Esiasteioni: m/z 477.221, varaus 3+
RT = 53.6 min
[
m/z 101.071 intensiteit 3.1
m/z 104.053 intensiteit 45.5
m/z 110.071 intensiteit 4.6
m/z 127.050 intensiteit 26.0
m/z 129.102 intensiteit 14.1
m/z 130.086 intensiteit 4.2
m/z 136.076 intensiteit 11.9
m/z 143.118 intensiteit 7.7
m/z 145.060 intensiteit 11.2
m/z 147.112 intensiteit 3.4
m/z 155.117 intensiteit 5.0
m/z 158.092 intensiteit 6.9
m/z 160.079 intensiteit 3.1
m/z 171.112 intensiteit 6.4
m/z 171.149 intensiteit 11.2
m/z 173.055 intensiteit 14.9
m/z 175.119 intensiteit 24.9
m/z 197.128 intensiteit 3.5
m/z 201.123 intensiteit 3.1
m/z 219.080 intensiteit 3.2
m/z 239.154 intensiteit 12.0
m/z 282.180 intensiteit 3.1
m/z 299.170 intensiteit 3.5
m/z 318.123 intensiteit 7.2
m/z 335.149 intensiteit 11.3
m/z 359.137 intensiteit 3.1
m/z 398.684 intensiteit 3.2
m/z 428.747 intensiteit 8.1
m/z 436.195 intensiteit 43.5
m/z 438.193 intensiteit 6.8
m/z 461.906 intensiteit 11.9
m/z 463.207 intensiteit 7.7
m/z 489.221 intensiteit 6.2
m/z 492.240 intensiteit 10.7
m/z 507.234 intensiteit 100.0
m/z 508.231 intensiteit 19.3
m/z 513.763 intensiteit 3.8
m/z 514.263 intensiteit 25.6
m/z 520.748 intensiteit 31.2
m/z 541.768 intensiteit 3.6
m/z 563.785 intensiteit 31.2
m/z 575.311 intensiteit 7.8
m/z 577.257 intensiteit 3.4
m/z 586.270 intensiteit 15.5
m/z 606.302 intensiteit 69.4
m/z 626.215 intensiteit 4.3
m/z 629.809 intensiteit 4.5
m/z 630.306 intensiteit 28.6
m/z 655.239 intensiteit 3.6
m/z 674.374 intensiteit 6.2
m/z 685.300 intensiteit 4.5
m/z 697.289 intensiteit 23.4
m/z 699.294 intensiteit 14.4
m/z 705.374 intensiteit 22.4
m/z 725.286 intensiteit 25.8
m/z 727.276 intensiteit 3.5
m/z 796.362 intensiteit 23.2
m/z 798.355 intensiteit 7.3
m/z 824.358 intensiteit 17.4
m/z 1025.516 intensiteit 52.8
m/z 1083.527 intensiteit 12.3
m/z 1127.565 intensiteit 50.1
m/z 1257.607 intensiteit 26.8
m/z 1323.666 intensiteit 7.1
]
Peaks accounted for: no assignments
Best match: unknown

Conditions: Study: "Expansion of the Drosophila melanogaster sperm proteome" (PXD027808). organism=Drosophila melanogaster. Sample conditions: strain: w1118; material: sperm from seminal vesicles; time: 7 days old; medium: cornmeal medium. Cleavage enzyme: trypsin. Data were collected on Q Exactive.